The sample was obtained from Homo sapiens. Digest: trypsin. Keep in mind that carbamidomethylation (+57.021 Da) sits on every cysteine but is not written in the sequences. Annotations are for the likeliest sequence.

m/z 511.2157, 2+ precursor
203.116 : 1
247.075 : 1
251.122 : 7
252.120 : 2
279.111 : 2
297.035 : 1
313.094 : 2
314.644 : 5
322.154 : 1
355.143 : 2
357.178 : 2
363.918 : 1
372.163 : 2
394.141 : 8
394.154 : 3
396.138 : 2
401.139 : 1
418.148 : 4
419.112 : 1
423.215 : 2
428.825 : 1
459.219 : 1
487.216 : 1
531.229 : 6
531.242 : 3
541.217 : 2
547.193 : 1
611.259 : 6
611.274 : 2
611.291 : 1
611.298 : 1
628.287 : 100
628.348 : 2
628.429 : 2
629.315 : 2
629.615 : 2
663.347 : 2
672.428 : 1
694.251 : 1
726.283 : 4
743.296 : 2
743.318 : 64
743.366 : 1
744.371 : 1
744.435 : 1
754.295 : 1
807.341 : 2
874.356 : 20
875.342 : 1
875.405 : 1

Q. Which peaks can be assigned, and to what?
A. int MD = 247.075, a2 = 251.122, b2 = 279.111, y4(2+) = 314.644, y5(2+) = 372.163, b3 = 394.141, y2 = 418.148, y3 = 531.229, y4-17 = 611.259, y4 = 628.287, y5-17 = 726.283, y5 = 743.318, y6 = 874.356

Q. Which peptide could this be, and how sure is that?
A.
1. FMDPIY[Phospho]R | 0.99

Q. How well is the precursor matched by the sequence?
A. The deviation from the calculated m/z of 511.2143 is +2.8 ppm.

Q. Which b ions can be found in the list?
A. b2 and b3.

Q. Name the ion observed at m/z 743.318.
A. The ion y5 gives the peak at m/z 743.318; it corresponds to the last 5 residues (DPIYR), charge 1+.